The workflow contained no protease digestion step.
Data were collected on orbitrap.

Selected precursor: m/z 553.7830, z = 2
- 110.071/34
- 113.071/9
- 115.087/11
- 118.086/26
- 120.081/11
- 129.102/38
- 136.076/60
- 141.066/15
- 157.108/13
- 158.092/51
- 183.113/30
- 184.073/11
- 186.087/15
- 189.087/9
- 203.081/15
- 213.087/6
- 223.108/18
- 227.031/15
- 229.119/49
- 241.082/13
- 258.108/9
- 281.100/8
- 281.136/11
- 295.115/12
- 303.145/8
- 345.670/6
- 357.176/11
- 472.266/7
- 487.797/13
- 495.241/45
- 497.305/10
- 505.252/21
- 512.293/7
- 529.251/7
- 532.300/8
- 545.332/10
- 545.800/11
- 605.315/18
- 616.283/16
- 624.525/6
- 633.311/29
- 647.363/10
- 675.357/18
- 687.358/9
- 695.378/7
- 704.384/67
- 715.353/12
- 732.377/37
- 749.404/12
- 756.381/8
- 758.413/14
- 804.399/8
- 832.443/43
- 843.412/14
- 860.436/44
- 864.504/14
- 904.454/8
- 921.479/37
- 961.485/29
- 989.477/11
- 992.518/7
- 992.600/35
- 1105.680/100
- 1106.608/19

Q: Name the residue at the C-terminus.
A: Valine, written V.

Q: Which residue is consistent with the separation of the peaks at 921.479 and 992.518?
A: The distance between the peaks is 71.039, which fits the residue mass of alanine (A), 71.037.

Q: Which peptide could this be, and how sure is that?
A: NAYRQVQEV, 0.99

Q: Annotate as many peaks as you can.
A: 118.086 y1+, 136.076 immonium Y, 158.092 a2+, 186.087 b2+, 229.119 y2-H2O+, 357.176 y3-H2O+, 495.241 b8++, 505.252 b4+, 512.293 int. RQVQ, 605.315 a5+, 616.283 b5-NH3+, 633.311 b5+, 704.384 a6+, 715.353 b6-NH3+, 732.377 b6+, 758.413 y6+, 832.443 a7+, 843.412 b7-NH3+, 860.436 b7+, 904.454 y7-NH3+, 921.479 y7+, 961.485 a8+, 989.477 b8+, 992.518 y8+

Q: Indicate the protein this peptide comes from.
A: FERM domain-containing protein 8 (FRMD8, Q9BZ67), residues 232 to 240.

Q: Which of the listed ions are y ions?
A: y1, y6, y7 and y8.

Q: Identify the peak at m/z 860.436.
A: Ion: b7+. m/z: 860.436. Corresponds to the first 7 residues (NAYRQVQ), charge 1+.

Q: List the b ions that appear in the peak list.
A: b2, b4, b5, b6, b7 and b8.